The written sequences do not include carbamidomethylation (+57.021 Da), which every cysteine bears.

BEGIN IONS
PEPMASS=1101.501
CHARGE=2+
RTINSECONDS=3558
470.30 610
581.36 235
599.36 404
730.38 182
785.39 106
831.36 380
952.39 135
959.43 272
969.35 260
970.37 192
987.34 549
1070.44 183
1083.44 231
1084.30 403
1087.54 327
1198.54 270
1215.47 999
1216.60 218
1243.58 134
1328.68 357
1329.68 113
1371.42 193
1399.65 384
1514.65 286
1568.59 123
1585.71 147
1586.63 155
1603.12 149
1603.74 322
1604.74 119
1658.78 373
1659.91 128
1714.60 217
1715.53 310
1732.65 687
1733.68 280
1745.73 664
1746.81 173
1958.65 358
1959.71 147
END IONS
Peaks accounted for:
y10: 1215.47
b16: 1732.65
y16: 1745.73
y4: 470.30
b10: 987.34
y5: 599.36
y12: 1399.65
y7: 831.36
y15: 1658.78
b18: 1958.65
y11: 1328.68
y9: 1087.54
b15: 1603.74
y13: 1514.65
b16 isotope: 1733.68
y8: 959.43
y10-NH3: 1198.54
b10-H2O: 969.35
y5-H2O: 581.36
y10 isotope: 1216.60
b16-H2O: 1714.60
b13: 1371.42
y9-NH3: 1070.44
y6: 730.38
y16 isotope: 1746.81
b15-H2O: 1585.71
b18 isotope: 1959.71
b12: 1243.58
y15 isotope: 1659.91
b15 isotope: 1604.74
y11 isotope: 1329.68
b8-H2O: 785.39
Possible peptides:
#1 NDQVSGSDAIQQQTMEPEPK (0.99)
Molecular formula: C89H144N26O37S
Monoisotopic mass: 2200.9906 Da
Protein match: Protein HBT1 (HBT1, Q07653)
Organism: Saccharomyces cerevisiae
Precursor neutral mass: 2200.987 Da
Order not fixed by the main ion series: N1-V4, G6-S7, P17-E18, P19-K20

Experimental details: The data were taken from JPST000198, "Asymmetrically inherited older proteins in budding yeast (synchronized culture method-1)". The analysed material came from Saccharomyces cerevisiae. Sample details: material: daughter cells; treatment: alpha-factor synchronization; time: one cell cycle after G1 release; fraction: fraction 1. For digestion, trypsin was used. Which instrument? LTQ Orbitrap. Low-resolution MS/MS; allow 0.5 m/z on fragment masses.